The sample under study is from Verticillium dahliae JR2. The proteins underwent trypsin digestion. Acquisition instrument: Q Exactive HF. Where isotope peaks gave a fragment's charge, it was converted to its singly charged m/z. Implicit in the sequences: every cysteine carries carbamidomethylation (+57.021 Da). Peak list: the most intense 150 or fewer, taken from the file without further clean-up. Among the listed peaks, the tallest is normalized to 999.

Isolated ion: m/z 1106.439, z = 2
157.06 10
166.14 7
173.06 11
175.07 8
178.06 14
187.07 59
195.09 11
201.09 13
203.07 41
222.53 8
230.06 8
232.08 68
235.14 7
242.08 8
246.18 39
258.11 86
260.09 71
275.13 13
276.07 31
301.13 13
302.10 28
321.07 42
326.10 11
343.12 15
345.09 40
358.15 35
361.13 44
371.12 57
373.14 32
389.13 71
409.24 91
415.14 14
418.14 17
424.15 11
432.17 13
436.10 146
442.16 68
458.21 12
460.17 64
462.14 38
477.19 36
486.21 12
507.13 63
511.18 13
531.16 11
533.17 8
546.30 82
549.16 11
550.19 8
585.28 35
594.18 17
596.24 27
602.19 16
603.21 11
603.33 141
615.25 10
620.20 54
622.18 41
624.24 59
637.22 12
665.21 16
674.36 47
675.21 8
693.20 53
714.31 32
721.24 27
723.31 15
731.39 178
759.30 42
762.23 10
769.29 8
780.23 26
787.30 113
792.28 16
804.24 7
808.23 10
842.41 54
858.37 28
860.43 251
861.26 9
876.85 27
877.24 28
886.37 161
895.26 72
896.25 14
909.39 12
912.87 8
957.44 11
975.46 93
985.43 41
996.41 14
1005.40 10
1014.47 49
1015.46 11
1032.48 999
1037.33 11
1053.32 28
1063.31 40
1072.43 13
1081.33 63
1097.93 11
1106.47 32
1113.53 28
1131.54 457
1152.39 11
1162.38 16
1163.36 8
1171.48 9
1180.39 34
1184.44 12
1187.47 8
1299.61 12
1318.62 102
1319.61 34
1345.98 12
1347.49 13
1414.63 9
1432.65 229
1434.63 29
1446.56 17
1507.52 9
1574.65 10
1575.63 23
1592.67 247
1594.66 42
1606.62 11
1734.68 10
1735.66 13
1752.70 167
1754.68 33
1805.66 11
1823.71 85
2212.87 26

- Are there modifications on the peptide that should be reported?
  No reportable modification.

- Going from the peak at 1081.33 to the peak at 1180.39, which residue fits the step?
  The gap amounts to 99.06; the matching residue is valine (V) at residue mass 99.07.

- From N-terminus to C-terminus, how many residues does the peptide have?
  Residue count: 20.

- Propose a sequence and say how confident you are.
  #1 SDGEACCDWVGDEGAGHYVK (very strong, 99%)

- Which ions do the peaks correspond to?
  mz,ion
173.06,int(DG)
175.07,a2
187.07,int(GE)
195.09,int(GH)
201.09,int(EA)
203.07,b2
232.08,int(AC)
242.08,b3-H2O
246.18,y2
258.11,int(GEA)
260.09,b3
276.07,int(CD)
301.13,int(HY)
302.10,int(DGE)
321.07,int(CC)
358.15,int(GHY)
361.13,a4
371.12,b4-H2O
373.14,int(DGEA)
389.13,b4
409.24,y3
418.14,int(GEAC)
432.17,a5
436.10,int(CCD)
442.16,b5-H2O
460.17,b5
462.14,int(CDW)
507.13,int(ACCD)
546.30,y4
602.19,b6-H2O
603.33,y5
620.20,b6
622.18,int(CCDW)
674.36,y6
731.39,y7
762.23,b7-H2O
780.23,b7
842.41,y8-H2O
860.43,y8
876.85,y15++
877.24,b8-H2O
895.26,b8
957.44,y9-H2O
975.46,y9
996.41,y18-H2O++
1005.40,y18++
1014.47,y10-H2O
1015.46,y10-NH3
1032.48,y10
1063.31,b9-H2O
1081.33,b9
1097.93,precursor-NH3++
1113.53,y11-H2O
1131.54,y11
1162.38,b10-H2O
1180.39,b10
1299.61,y12-H2O
1414.63,y13-H2O
1432.65,y13
1574.65,y14-H2O
1575.63,y14-NH3
1592.67,y14
1734.68,y15-H2O
1735.66,y15-NH3
1752.70,y15
1823.71,y16